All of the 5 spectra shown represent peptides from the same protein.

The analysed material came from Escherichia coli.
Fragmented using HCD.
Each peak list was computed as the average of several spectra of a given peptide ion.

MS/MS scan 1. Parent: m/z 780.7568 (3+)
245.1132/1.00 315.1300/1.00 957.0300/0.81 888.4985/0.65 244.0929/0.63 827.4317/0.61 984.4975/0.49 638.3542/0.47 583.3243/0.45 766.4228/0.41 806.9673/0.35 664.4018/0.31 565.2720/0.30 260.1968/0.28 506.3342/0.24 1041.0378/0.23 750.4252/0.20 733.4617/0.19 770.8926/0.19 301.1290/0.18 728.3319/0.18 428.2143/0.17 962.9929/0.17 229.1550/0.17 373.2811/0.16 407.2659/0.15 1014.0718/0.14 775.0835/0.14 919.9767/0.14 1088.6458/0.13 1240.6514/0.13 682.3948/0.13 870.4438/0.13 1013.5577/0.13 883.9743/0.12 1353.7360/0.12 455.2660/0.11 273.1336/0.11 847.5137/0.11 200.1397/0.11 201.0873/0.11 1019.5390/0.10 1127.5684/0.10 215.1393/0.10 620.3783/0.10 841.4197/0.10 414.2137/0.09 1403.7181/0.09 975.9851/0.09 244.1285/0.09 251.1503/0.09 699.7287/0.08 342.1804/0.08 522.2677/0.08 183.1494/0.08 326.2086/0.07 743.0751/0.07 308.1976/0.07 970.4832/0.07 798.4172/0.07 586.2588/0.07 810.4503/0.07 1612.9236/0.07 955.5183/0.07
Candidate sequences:
#1 (+43.01)-AEAIHYIGDLVQRTEVELLK	0.99
Fragment assignments: 260.20 y2 | 373.28 y3 | 664.40 y11^2+ | 750.43 y13^2+ | 1612.92 y14 | 806.97 y14^2+ | 888.50 y15^2+ | 957.03 y16^2+ | 699.73 y18^3+ | 244.09 b2 | 315.13 b3 | 428.21 b4 | 565.27 b5 | 728.33 b6 | 841.42 b7 | 870.44 b15^2+ | 919.98 b16^2+ | 984.50 b17^2+ | 1041.04 b18^2+ | 975.99 b17-NH3^2+ | 775.08 precursor-NH3^3+ | 201.09 EA internal | 251.15 IH internal | 273.13 HY-CO internal | 301.13 HY internal | 414.21 IHY internal

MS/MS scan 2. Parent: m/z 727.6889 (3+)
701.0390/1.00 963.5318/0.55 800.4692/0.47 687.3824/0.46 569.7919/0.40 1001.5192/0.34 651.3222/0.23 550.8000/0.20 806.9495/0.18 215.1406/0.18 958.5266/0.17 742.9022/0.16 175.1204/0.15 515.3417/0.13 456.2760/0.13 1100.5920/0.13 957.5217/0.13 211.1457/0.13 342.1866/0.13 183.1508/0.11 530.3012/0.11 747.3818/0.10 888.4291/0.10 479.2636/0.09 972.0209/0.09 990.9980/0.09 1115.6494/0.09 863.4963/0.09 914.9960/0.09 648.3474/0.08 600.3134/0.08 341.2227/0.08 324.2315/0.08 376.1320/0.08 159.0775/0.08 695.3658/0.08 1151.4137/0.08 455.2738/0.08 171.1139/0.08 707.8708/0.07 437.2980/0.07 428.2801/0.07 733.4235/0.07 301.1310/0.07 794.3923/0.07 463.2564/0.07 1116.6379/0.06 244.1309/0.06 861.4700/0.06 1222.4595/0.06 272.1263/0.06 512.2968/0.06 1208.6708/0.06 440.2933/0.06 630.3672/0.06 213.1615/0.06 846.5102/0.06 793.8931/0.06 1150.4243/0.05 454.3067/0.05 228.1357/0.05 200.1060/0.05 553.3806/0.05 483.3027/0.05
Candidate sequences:
#1 SANC(+79.97)LKAEAIHYIGDLVQR	0.99
Fragment assignments: 175.12 y1 | 630.37 y5 | 687.38 y6 | 800.47 y7 | 963.53 y8 | 1100.59 y9 | 550.80 y9^2+ | 742.90 y13^2+ | 806.95 y14^2+ | 863.50 y15^2+ | 159.08 b2 | 272.13 AEA internal | 341.22 LVQ internal

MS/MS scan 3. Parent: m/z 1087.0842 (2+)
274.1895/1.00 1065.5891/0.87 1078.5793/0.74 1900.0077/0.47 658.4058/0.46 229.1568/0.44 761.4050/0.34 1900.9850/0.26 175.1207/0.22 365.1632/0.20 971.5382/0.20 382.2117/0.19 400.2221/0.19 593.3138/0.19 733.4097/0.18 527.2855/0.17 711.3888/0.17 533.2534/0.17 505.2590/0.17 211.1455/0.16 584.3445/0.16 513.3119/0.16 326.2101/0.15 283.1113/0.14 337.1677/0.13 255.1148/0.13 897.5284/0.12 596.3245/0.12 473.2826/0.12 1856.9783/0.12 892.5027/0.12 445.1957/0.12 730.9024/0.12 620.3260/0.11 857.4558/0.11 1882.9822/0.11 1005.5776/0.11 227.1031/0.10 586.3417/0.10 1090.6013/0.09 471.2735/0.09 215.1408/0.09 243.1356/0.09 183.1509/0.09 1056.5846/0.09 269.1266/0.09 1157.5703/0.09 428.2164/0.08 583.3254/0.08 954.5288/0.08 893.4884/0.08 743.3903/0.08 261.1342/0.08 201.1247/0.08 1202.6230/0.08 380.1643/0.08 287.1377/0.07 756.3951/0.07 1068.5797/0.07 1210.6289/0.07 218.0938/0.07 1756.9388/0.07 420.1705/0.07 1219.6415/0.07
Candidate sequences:
#1 AAT(+43.01)ILAEQLEAFVDLRDVR	0.99
Fragment assignments: 175.12 y1 | 274.19 y2 | 658.41 y5 | 1090.60 y9 | 1219.64 y10 | 730.90 y12^2+ | 287.14 b3 | 400.22 b4 | 513.31 b5 | 584.34 b6 | 954.53 b9 | 1900.01 b17 | 1202.62 y10-NH3 | 1756.94 y15-NH3 | 269.13 b3-H2O | 382.21 b4-H2O | 1882.98 b17-NH3 | 1078.58 precursor-NH3^2+ | 215.14 LE-CO internal | 243.14 LE internal | 1900.99 b17 isotope

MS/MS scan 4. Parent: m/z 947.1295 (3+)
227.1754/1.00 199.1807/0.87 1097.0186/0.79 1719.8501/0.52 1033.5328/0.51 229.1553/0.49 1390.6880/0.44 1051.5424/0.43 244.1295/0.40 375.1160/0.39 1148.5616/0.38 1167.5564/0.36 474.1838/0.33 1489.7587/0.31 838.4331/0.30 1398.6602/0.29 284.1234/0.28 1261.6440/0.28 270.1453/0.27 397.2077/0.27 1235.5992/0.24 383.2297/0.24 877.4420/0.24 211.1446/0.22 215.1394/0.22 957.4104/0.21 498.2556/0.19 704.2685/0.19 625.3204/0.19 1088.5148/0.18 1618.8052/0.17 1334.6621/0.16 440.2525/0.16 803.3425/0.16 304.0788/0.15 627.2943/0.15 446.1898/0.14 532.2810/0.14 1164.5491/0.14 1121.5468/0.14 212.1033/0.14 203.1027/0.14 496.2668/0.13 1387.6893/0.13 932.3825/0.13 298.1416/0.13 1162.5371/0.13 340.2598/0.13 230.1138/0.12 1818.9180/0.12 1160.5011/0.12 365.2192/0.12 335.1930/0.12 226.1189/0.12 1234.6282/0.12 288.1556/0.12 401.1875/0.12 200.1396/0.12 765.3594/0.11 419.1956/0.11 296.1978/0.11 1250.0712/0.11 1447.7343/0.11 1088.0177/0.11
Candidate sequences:
#1 ILLSSMPGC(+47.98)AVTEVEIDGVLHEYSTK	0.99
Fragment assignments: 335.19 y3 | 498.26 y4 | 627.29 y5 | 877.44 y7 | 1033.53 y9 | 1148.56 y10 | 1261.64 y11 | 1390.69 y12 | 1489.76 y13 | 1618.81 y14 | 1719.85 y15 | 1818.92 y16 | 227.18 b2 | 340.26 b3 | 199.18 a2 | 270.15 LSS-H2O internal | 288.16 LSS internal | 419.20 LSSM internal

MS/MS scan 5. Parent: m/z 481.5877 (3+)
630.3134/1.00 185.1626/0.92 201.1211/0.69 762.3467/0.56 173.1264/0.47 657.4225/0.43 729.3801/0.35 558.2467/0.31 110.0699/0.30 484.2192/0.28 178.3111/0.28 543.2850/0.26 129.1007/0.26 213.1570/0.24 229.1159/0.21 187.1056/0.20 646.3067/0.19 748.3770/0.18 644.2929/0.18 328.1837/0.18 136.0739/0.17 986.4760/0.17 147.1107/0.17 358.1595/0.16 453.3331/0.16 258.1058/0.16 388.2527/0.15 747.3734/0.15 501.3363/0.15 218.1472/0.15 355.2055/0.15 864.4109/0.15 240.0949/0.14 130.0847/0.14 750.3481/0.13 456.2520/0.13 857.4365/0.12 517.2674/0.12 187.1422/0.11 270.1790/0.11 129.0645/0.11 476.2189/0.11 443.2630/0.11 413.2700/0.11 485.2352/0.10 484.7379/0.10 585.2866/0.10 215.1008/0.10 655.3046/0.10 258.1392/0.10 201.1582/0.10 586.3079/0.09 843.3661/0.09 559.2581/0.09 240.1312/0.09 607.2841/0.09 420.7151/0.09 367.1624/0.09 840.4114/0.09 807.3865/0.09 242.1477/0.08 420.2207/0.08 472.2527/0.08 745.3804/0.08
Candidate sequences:
#1 LVDI(+15.99)EQVSSTHAK	0.99
Fragment assignments: 147.11 y1 | 218.15 y2 | 355.21 y3 | 456.25 y4 | 543.29 y5 | 630.31 y6 | 729.38 y7 | 857.44 y8 | 986.48 y9 | 213.16 b2 | 328.18 b3 | 586.31 b5 | 129.10 y1-H2O | 130.08 y1-NH3 | 201.12 y2-NH3 | 840.41 y8-NH3 | 420.22 y8-H2O^2+ | 420.72 y8-NH3^2+ | 484.74 y9-H2O^2+ | 485.24 y9-NH3^2+ | 607.28 y11-NH3^2+ | 185.16 a2 | 187.11 VS internal | 215.10 VD internal | 240.09 EQ-H2O internal | 258.11 EQ internal | 110.07 immonium H

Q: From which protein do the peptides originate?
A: DNA-directed RNA polymerase subunit alpha (rpoA, P0A7Z4).

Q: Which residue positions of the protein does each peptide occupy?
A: LVDIEQVSSTHAK (13-25), ILLSSMPGCAVTEVEIDGVLHEYSTK (46-71), AATILAEQLEAFVDLRDVR (220-238), SANCLKAEAIHYIGDLVQR (266-284), AEAIHYIGDLVQRTEVELLK (272-291).

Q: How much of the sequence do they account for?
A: Covered residues: 84/329 (26%).